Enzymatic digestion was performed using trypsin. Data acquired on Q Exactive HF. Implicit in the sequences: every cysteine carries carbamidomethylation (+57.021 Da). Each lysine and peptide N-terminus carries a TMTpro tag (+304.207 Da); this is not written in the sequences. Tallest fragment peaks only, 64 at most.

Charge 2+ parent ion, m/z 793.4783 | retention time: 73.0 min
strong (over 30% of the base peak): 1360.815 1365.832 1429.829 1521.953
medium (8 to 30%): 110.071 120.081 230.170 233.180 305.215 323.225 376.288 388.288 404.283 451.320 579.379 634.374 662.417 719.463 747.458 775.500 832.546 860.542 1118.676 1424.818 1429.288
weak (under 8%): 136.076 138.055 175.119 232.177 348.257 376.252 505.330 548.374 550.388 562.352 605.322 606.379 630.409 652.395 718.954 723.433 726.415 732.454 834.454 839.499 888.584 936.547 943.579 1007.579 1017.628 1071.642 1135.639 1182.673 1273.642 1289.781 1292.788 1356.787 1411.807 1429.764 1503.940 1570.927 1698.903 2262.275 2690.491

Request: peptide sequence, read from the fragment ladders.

The neutral mass of the precursor (m/z 793.4783, 2+) is 1584.942 Da.

y ladder from the C-terminus, baseline water + proton = 19.018:
y1 451.320: +432.302 = K(+304.21)
y2 579.379: +128.059 = Q
y3 726.415: +147.036 = M(+15.99)
y4 839.499: +113.084 = L/I
y ion 1182.673: +343.174 = unidentified residues
From the last y ion to the intact peptide (MH+): 403.28 = V with the terminal +304.21

b ions, from the N-terminus, starting at a proton (1.007):
b1 404.283: +403.276 = V with the terminal +304.21
b2 505.330: +101.047 = T
b3 634.374: +129.044 = E
b4 747.458: +113.084 = L/I
b5 860.542: +113.084 = L/I
b6 1007.579: +147.037 = M(+15.99)
b7 1135.639: +128.060 = Q
From the last b ion up to MH+ less water: 432.30 = K(+304.21)

Calculated mass 1584.941 Da; matched peptide VTEIIM[Oxidation]QK. Note that the steps do not separate L from I.

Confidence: 99%
Explained peaks: 451.320 (y1), 579.379 (y2), 726.415 (y3), 839.499 (y4), 1182.673 (y7), 404.283 (b1), 505.330 (b2), 634.374 (b3), 747.458 (b4), 860.542 (b5), 1007.579 (b6), 1135.639 (b7), 562.352 (y2-NH3), 662.417 (y3-CH4SO), 775.500 (y4-CH4SO), 888.584 (y5-CH4SO), 1017.628 (y6-CH4SO), 1118.676 (y7-CH4SO), 943.579 (b6-CH4SO), 1071.642 (b7-CH4SO), 376.288 (a1), 606.379 (a3), 719.463 (a4), 832.546 (a5), 305.215 (tag ion)